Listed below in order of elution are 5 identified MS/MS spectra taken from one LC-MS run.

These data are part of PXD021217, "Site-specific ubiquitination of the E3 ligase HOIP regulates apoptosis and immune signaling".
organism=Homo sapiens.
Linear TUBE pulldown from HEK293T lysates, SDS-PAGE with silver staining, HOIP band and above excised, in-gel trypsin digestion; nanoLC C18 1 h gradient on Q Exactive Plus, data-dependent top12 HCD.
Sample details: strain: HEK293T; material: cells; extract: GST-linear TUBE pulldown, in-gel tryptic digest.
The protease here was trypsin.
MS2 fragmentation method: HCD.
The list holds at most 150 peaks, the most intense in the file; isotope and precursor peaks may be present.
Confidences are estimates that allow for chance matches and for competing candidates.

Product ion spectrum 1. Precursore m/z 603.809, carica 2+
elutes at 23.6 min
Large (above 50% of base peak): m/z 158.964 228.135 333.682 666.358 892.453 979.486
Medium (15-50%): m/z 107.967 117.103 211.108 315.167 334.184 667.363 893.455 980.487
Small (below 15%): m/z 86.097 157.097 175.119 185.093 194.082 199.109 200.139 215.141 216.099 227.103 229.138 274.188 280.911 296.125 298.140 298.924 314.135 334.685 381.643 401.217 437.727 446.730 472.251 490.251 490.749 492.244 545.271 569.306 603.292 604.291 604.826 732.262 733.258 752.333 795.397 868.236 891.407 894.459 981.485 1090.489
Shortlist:
1. VQSPEPPAPER 0.99
Protein match: Protein scribble homolog (SCRIB, Q14160)
Assignments: {"157.097": "int(SP-CO)", "175.119": "y1", "185.093": "int(SP)", "199.109": "int(PE-CO)", "200.139": "a2", "211.108": "b2-NH3", "216.099": "int(QS)", "227.103": "int(PE)", "228.135": "b2", "229.138": "b2 M+1", "296.125": "int(SPE-H2O)", "298.140": "b3-NH3", "314.135": "int(SPE)", "315.167": "b3", "333.682": "y6^2", "334.184": "y6^2 M+1", "334.685": "y6^2 M+2", "401.217": "y3", "437.727": "y8-H2O^2", "446.730": "y8^2", "472.251": "y4", "490.251": "y9^2", "490.749": "y9^2 M+1", "492.244": "int(PEPPA)", "545.271": "y10-H2O^2", "569.306": "y5", "666.358": "y6", "667.363": "y6 M+1", "795.397": "y7", "892.453": "y8", "893.455": "y8 M+1", "894.459": "y8 M+2", "979.486": "y9", "980.487": "y9 M+1", "981.485": "y9 M+2"}

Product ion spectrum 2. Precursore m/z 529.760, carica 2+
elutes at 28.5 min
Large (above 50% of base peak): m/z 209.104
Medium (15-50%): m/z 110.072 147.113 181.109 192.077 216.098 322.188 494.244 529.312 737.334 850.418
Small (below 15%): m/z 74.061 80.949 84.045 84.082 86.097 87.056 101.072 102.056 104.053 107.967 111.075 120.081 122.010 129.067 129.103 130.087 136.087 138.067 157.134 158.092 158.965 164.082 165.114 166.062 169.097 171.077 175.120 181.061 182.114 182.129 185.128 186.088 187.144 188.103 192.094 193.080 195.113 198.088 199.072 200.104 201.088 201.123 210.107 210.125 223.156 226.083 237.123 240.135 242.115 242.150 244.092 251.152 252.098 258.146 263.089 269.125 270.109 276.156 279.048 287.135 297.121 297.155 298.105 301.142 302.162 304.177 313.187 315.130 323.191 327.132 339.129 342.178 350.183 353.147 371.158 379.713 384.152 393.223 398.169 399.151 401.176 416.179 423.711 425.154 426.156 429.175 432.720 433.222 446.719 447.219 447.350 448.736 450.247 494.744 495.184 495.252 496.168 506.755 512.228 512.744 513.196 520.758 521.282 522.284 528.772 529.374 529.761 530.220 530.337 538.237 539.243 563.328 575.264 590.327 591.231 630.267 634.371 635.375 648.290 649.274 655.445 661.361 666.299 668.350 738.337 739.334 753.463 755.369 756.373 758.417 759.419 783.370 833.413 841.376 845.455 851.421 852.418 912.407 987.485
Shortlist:
1. AHIAQLC[+45.9877]EK 0.90
Assignments: {"84.045": "imm. E-H2O", "84.082": "imm. K-NH3", "86.097": "imm. L/I", "101.072": "imm. Q", "102.056": "imm. E", "110.072": "imm. H", "111.075": "imm. H M+1", "129.103": "y1-H2O", "130.087": "y1-NH3", "147.113": "y1", "157.134": "int(IA-CO)", "181.109": "a2", "182.114": "a2 M+1", "185.128": "int(IA)", "200.104": "int(AQ)", "209.104": "b2", "210.107": "b2 M+1", "223.156": "int(HI-CO)", "242.150": "int(QL)", "251.152": "int(HI)", "258.146": "y2-H2O", "263.089": "int(LC[+45.9877])", "276.156": "y2", "279.048": "int(C[+45.9877]E)", "304.177": "b3-H2O", "313.187": "int(IAQ)", "322.188": "b3", "323.191": "b3 M+1", "393.223": "b4", "425.154": "y3", "426.156": "y3 M+1", "450.247": "int(HIAQ)", "494.244": "y8^2", "494.744": "y8^2 M+1", "520.758": "parent-H2O^2", "521.282": "b5", "522.284": "b5 M+1", "529.761": "parent^2", "538.237": "y4", "539.243": "y4 M+1", "634.371": "b6", "635.375": "b6 M+1", "648.290": "y5-H2O", "649.274": "y5-NH3", "666.299": "y5", "737.334": "y6", "738.337": "y6 M+1", "739.334": "y6 M+2", "755.369": "a7", "756.373": "a7 M+1", "783.370": "b7", "850.418": "y7", "851.421": "y7 M+1", "852.418": "y7 M+2", "912.407": "b8", "987.485": "y8"}

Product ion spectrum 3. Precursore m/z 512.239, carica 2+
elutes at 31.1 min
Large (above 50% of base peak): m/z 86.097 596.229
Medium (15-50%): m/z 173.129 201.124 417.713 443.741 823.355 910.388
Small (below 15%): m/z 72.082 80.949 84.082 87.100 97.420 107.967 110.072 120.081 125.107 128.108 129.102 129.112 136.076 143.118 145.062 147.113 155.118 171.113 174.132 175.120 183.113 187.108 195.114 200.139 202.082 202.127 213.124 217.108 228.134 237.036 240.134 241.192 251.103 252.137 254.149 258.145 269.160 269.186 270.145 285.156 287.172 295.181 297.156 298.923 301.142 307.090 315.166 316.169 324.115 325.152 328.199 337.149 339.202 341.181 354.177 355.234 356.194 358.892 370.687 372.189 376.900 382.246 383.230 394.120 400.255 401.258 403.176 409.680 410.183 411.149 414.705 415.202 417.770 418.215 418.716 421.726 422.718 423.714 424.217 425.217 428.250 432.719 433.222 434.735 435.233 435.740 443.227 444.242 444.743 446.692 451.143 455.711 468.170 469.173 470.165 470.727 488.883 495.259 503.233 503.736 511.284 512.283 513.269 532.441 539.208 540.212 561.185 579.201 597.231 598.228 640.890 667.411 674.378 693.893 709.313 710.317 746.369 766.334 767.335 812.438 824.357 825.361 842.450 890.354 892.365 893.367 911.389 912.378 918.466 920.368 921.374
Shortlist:
1. LSGGLGAGSC[+45.9877]R 0.90
Protein match: Keratin, type I cytoskeletal 17 (KRT17, Q04695)
Assignments: {"86.097": "imm. L/I", "87.100": "imm. L/I M+1", "129.112": "imm. R", "143.118": "int(GL-CO)", "145.062": "int(SG)", "171.113": "int(GL)", "173.129": "a2", "174.132": "a2 M+1", "175.120": "y1", "183.113": "b2-H2O", "201.124": "b2", "202.082": "int(SGG)", "202.127": "b2 M+1", "228.134": "int(GGL)", "237.036": "int(SC[+45.9877])", "240.134": "b3-H2O", "258.145": "b3", "285.156": "int(GGLG)", "287.172": "a4", "297.156": "b4-H2O", "307.090": "y2-NH3", "315.166": "b4", "316.169": "b4 M+1", "324.115": "y2", "394.120": "y3-NH3", "400.255": "a5", "401.258": "a5 M+1", "403.176": "y9-H2O^2", "411.149": "y3", "428.250": "b5", "446.692": "y10-H2O^2", "451.143": "y4-NH3", "468.170": "y4", "469.173": "y4 M+1", "503.233": "parent-H2O^2", "503.736": "parent-H2O^2 M+1", "539.208": "y5", "540.212": "y5 M+1", "579.201": "y6-NH3", "596.229": "y6", "597.231": "y6 M+1", "709.313": "y7", "710.317": "y7 M+1", "766.334": "y8", "767.335": "y8 M+1", "823.355": "y9", "824.357": "y9 M+1", "825.361": "y9 M+2", "910.388": "y10", "911.389": "y10 M+1"}

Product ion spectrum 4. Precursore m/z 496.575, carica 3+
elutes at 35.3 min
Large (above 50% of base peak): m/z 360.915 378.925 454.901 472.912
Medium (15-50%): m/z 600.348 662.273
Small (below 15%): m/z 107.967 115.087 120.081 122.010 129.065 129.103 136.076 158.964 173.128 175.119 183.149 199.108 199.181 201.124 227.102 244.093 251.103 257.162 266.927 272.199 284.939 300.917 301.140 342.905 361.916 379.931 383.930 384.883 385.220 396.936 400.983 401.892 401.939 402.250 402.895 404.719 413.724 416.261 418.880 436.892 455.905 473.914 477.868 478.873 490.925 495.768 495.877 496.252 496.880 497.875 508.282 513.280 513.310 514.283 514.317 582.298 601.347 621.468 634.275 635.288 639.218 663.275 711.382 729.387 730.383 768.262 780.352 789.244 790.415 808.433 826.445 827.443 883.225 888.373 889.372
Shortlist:
1. RLDQC[+45.9877]PESPLQR 0.90
Protein match: Keratinocyte proline-rich protein (KPRP, Q5T749)
Assignments: {"175.119": "y1", "257.162": "y4^2", "385.220": "b3", "404.719": "y7-H2O^2", "413.724": "y7^2", "416.261": "y3", "513.280": "b4", "513.310": "y4", "514.283": "b4 M+1", "514.317": "y4 M+1", "600.348": "y5", "601.347": "y5 M+1", "662.273": "b5", "663.275": "b5 M+1", "711.382": "y6-H2O", "729.387": "y6", "730.383": "y6 M+1", "808.433": "y7-H2O", "826.445": "y7", "827.443": "y7 M+1", "888.373": "b7", "889.372": "b7 M+1"}

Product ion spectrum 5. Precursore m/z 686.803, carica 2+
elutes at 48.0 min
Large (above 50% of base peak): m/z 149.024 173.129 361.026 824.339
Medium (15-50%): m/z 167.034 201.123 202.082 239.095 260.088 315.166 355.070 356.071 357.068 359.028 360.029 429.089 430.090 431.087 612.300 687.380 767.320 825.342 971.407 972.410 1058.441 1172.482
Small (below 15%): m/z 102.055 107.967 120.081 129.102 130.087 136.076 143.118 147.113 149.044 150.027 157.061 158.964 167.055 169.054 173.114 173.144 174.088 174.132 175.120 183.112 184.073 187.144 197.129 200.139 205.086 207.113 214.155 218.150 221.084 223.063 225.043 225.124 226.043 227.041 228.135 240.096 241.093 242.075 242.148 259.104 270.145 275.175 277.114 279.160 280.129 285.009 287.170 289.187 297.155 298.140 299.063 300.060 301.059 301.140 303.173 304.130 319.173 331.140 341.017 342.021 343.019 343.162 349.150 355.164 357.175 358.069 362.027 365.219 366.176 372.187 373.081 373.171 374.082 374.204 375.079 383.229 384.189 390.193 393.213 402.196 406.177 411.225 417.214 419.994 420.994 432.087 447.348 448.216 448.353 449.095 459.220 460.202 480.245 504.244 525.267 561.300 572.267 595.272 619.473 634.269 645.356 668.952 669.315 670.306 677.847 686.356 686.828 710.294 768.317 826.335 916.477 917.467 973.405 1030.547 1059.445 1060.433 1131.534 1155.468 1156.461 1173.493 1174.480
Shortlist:
1. SLNSFGGC[+45.9877]LEGSR 0.90
Protein match: Keratin, type II cytoskeletal 78 (KRT78, Q8N1N4)
Assignments: {"102.055": "imm. E", "120.081": "imm. F", "173.129": "a2", "174.132": "a2 M+1", "175.120": "y1", "183.112": "b2-H2O", "201.123": "b2", "287.170": "a3", "297.155": "b3-H2O", "298.140": "b3-NH3", "315.166": "b3", "319.173": "y3", "331.140": "int(NSF-H2O)", "349.150": "int(NSF)", "374.204": "a4", "384.189": "b4-H2O", "402.196": "b4", "448.216": "y4", "561.300": "y5", "710.294": "y6", "767.320": "y7", "768.317": "y7 M+1", "824.339": "y8", "825.342": "y8 M+1", "971.407": "y9", "972.410": "y9 M+1", "973.405": "y9 M+2", "1058.441": "y10", "1059.445": "y10 M+1", "1172.482": "y11", "1173.493": "y11 M+1"}